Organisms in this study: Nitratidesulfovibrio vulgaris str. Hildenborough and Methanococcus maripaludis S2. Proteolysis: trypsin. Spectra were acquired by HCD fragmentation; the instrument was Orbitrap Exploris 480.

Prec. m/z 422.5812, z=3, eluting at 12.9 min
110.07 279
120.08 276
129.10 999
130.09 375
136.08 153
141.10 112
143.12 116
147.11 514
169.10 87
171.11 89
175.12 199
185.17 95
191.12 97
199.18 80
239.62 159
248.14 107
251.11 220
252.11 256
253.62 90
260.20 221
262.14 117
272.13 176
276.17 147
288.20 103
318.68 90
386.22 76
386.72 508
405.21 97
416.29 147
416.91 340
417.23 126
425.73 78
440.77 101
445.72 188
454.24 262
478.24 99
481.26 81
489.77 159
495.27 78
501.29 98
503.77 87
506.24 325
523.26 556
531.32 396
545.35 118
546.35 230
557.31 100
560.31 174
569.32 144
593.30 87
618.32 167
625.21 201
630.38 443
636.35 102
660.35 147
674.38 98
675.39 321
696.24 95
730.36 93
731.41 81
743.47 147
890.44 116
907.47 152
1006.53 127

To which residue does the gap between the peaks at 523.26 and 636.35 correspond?
The gap amounts to 113.09; the matching residue is leucine or isoleucine (L/I) at residue mass 113.08.

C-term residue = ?
K (lysine).

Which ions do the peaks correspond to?
y1 147.11
y2 260.20
y5 531.32
y6 630.38
y7 743.47
y8^2+ 440.77
y10^2+ 569.32
b4 523.26
b4^2+ 262.14
b5 636.35
b5^2+ 318.68
b7^2+ 425.73
b8 907.47
b8^2+ 454.24
b9 1006.53
b9^2+ 503.77
b10^2+ 560.31
y1-H2O 129.10
y1-NH3 130.09
b4-NH3 506.24
b4-NH3^2+ 253.62
b8-NH3 890.44
b8-NH3^2+ 445.72
a4 495.27
prec-NH3^3+ 416.91
internal VDG 272.13
imm H 110.07

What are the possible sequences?
1. KEQHLVDGVLK, probability 99%

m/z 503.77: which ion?
The signal at m/z 503.77 is annotated b9^2+: the first 9 residues (KEQHLVDGV), charge 2+.

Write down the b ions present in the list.
b4, b5, b7, b8, b9 and b10.

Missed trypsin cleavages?
The sequence shows 1: after K1.